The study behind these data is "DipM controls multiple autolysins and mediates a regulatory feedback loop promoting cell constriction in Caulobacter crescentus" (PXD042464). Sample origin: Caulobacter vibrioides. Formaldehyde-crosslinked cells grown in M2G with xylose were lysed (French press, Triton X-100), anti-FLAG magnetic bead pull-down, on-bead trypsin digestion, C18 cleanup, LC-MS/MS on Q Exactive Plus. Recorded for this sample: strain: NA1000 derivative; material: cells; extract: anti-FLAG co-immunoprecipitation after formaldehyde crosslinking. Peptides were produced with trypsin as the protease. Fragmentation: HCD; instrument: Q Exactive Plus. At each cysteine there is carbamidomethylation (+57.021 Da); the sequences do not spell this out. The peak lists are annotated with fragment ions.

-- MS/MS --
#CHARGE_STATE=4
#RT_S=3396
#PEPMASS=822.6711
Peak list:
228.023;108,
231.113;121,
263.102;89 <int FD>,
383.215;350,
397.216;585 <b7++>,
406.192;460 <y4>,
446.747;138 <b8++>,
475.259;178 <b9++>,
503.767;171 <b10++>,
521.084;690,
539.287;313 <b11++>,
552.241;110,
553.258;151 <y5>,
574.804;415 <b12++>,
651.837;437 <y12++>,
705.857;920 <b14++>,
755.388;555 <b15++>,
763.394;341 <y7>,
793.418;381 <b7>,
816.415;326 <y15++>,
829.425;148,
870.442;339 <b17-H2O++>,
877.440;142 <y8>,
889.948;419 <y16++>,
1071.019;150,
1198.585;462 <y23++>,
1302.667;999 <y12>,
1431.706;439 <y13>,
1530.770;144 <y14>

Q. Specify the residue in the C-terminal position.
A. Lysine, written K.

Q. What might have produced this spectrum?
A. KLLDEGHVGGAAFDVFTVEPAKENPLFGSDK
ID confidence: secure